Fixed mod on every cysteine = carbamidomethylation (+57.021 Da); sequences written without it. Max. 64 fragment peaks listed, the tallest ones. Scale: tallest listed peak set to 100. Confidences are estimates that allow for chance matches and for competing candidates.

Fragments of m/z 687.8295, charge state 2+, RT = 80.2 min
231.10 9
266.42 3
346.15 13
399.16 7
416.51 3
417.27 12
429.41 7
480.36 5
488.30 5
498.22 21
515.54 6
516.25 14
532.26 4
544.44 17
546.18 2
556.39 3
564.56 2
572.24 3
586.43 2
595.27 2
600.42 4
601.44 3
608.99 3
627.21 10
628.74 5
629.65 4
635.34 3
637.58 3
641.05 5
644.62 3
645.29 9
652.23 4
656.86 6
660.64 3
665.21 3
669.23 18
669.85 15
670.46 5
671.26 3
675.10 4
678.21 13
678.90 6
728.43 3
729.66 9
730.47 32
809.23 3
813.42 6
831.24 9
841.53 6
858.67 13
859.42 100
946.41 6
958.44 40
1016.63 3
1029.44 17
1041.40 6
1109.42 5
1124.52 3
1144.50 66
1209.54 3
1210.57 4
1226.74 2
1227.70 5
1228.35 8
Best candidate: TEDAVEWDYLK(+6.02) (very strong, 99%)
Calculated mass: 1373.6446 Da
Precursor error: -0.1 ppm
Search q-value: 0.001
Protein: Glucan 1,3-beta-glucosidase 2 (EXG2, P52911)
Taxon: Saccharomyces cerevisiae
Residues the ladder does not order: T1-E2, L10-K11
Fragment annotation:
231.10 9 b2+
266.42 3 y2+
346.15 13 b3+
399.16 7 b4-H2O+
416.51 3 n/a
417.27 12 b4+
429.41 7 y3+
480.36 5 n/a
488.30 5 n/a
498.22 21 b5-H2O+
515.54 6 n/a
516.25 14 b5+
532.26 4 n/a
544.44 17 y4+
546.18 2 n/a
556.39 3 n/a
564.56 2 n/a
572.24 3 n/a
586.43 2 n/a
595.27 2 n/a
600.42 4 n/a
601.44 3 n/a
608.99 3 n/a
627.21 10 b6-H2O+
628.74 5 n/a
629.65 4 n/a
635.34 3 n/a
637.58 3 n/a
641.05 5 n/a
644.62 3 n/a
645.29 9 b6+
652.23 4 n/a
656.86 6 n/a
660.64 3 n/a
665.21 3 n/a
669.23 18 n/a
669.85 15 n/a
670.46 5 n/a
671.26 3 n/a
675.10 4 n/a
678.21 13 n/a
678.90 6 parent-H2O++
728.43 3 n/a
729.66 9 n/a
730.47 32 y5+
809.23 3 n/a
813.42 6 b7-H2O+
831.24 9 b7+
841.53 6 y6-H2O+
858.67 13 n/a
859.42 100 y6+
946.41 6 b8+
958.44 40 y7+
1016.63 3 n/a
1029.44 17 y8+
1041.40 6 n/a
1109.42 5 b9+
1124.52 3 n/a
1144.50 66 y9+
1209.54 3 n/a
1210.57 4 n/a
1226.74 2 n/a
1227.70 5 n/a
1228.35 8 n/a

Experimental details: The specimen is from Saccharomyces cerevisiae. Sample conditions: material: mother cells; treatment: alpha-factor synchronization; time: one cell cycle after G1 release; fraction: fraction 1. Proteolytic enzyme: trypsin. The spectra were recorded on LTQ Orbitrap. MS2 resolution: low (0.5 m/z tolerance).